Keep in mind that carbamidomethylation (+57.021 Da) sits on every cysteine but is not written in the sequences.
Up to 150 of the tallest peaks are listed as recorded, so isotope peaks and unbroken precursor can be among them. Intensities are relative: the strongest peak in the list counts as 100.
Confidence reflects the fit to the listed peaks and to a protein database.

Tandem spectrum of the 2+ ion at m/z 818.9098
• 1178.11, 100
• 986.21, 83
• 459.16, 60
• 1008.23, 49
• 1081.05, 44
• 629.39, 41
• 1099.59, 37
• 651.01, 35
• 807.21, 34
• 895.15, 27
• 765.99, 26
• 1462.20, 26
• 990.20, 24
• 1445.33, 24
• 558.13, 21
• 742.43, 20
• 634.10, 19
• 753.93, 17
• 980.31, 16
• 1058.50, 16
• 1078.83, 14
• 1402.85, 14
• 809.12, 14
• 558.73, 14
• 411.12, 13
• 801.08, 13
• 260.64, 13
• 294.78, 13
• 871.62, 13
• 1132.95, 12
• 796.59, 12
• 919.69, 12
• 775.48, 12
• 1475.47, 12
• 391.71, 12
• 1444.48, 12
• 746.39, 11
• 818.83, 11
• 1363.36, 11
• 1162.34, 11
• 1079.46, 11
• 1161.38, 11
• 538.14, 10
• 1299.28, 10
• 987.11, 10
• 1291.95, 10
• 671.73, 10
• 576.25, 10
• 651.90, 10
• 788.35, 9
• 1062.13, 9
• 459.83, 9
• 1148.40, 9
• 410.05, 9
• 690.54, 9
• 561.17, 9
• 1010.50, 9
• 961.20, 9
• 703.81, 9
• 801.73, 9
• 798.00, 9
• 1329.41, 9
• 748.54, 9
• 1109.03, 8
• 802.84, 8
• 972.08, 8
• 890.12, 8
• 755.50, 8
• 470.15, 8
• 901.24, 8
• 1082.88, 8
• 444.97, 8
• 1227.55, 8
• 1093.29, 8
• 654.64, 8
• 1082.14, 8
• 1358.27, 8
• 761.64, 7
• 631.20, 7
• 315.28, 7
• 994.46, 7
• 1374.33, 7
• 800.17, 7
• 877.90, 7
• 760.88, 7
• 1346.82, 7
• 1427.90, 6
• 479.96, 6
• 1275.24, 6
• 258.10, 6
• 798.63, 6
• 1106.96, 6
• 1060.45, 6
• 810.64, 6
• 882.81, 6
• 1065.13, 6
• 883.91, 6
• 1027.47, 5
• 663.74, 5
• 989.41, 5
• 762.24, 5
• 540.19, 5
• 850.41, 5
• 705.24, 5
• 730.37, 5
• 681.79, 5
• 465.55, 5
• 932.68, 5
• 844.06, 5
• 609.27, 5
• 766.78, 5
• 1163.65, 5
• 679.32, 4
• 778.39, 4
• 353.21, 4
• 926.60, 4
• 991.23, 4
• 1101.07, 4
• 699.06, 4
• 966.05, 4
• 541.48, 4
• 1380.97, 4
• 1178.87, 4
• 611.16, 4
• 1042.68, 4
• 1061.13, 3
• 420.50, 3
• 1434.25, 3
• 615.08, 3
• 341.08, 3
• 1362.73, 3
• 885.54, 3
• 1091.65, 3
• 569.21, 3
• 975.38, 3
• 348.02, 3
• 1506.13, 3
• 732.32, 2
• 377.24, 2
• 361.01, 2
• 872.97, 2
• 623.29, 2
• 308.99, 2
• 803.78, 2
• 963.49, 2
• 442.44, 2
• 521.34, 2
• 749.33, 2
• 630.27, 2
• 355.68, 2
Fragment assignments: 294.78 -> b2, 410.05 -> b3, 459.16 -> y4, 538.14 -> b4, 540.19 -> y5-H2O, 558.13 -> y5, 611.16 -> y6-H2O, 629.39 -> y6, 630.27 -> y6 M+1, 634.10 -> b5-NH3, 651.01 -> b5, 651.90 -> b5 M+1, 671.73 -> y12²⁺, 742.43 -> y7, 765.99 -> b6, 895.15 -> b7, 986.21 -> y9, 987.11 -> y9 M+1, 990.20 -> b8-H2O, 1008.23 -> b8, 1079.46 -> b9, 1099.59 -> y10, 1161.38 -> b10-NH3, 1178.11 -> b10, 1227.55 -> y11, 1363.36 -> b12, 1444.48 -> b13-H2O
Suggested sequence: M[Oxidation]FDQIDELAVNAVR
Reliability: very strong
Alternative assignments: -
PTMs: oxidation on M1; Formula: C70H113N19O24S; Theoretical neutral mass: 1635.7927 Da; Mass error: +7.6 ppm; Intensity explained: 41%; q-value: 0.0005; From protein: Transketolase (C8U37_12017, A0A2T5ID67); Protein positions: 1-14; Species: Trichococcus patagoniensis; Residues whose order the peaks leave open: M1-F2, N11-A12, V13-R14

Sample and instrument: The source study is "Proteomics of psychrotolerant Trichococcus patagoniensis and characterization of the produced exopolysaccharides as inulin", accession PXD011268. Species sampled: Trichococcus patagoniensis. The sample: strain: DSM 18806T; material: cells; treatment: growth at 30 °C; extract: French press lysate, in-gel tryptic digest; fraction: gel slice a. Proteins were cut into peptides with trypsin. MS instrument: LTQ Orbitrap | fragmentation: CID. Fragment tolerance: 0.5 m/z.